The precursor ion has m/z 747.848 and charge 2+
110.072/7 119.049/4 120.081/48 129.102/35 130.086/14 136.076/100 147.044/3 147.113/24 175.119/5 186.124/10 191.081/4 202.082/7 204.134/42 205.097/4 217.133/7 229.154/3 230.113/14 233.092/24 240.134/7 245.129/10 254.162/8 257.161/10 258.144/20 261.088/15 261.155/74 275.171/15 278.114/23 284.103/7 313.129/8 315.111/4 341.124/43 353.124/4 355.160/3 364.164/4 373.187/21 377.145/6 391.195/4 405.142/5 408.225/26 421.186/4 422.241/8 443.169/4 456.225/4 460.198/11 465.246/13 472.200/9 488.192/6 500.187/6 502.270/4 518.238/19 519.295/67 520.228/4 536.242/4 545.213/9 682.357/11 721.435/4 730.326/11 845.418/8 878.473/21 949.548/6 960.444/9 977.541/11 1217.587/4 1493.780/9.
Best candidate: YNSGLDYYPFQK
Estimated confidence: firm, 99%
Mods: none; Formula: C71H95N15O21; Theoretical neutral mass: 1493.6827 Da; Observed mass: 1493.681 Da
Annotation:
120.081 immonium F
129.102 y1-H2O+
130.086 y1-NH3+
136.076 immonium Y
147.113 y1+
257.161 y2-H2O+
258.144 y2-NH3+
261.088 b2-NH3+
275.171 y2+
278.114 b2+
373.187 int. PFQ
405.142 b4-NH3+
422.241 y3+
502.270 y4-NH3+
519.295 y4+
682.357 y5+
845.418 y6+
960.444 y7+
1217.587 y10+

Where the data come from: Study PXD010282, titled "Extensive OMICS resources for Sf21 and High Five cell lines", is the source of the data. The study's record names Spodoptera frugiperda and Trichoplusia ni. Protein digestion was performed with trypsin. Fragments with a clear isotope pattern were recalculated as singly charged ions.